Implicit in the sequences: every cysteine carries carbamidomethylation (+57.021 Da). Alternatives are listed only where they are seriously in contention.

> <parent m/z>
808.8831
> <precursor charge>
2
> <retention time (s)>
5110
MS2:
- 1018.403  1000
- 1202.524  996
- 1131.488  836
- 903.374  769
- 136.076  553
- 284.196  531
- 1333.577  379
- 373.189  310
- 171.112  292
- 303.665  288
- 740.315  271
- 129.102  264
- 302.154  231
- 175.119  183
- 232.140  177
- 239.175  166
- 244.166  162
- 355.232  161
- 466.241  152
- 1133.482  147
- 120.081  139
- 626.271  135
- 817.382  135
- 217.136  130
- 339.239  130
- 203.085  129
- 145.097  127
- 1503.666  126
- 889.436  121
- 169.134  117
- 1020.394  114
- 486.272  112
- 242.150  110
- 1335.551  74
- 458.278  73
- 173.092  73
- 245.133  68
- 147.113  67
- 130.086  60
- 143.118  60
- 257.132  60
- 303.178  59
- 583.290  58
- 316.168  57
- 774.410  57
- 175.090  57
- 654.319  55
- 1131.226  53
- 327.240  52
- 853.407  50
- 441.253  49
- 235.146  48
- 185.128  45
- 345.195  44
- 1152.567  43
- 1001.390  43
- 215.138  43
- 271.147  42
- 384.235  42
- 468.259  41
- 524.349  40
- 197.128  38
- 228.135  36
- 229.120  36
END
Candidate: IGLMALDYNCYAGR
Posterior probability: 99%
Chemical formula: C70H109N19O21S2; Calculated monoisotopic mass: 1615.7487 Da; Precursor error: +1.8 ppm; Matched intensity: 70%; Bonds covered: 13 of 13; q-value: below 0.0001; Protein match: CYTH domain-containing protein (IGS65_003000, A0AAX1K437); Species: Streptococcus mutans
Fragment annotation: 136.076 -> imm Y | 143.118 -> a2+ | 171.112 -> b2+ | 175.090 -> int(MA-CO) | 175.119 -> y1+ | 185.128 -> int(AL) | 203.085 -> int(MA) | 217.136 -> int(LM-CO) | 229.120 -> int(LD) | 232.140 -> y2+ | 245.133 -> int(LM) | 284.196 -> b3+ | 302.154 -> int(GLM) | 303.178 -> y3+ | 316.168 -> int(LMA) | 373.189 -> int(GLMA) | 458.278 -> a5+ | 466.241 -> y4+ | 468.259 -> b5-H2O+ | 486.272 -> b5+ | 626.271 -> y5+ | 740.315 -> y6+ | 903.374 -> y7+ | 1018.403 -> y8+ | 1131.488 -> y9+ | 1202.524 -> y10+ | 1333.577 -> y11+ | 1503.666 -> y13+

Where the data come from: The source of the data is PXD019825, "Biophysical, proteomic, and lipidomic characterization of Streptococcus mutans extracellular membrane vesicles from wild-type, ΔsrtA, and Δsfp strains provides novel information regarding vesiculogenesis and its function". The sample under study is from Streptococcus mutans serotype C. Experimental condition: material: cytoplasmic membrane; medium: Terleckyj defined medium; genotype: wild type. For digestion, trypsin was used. Run on Q Exactive HF.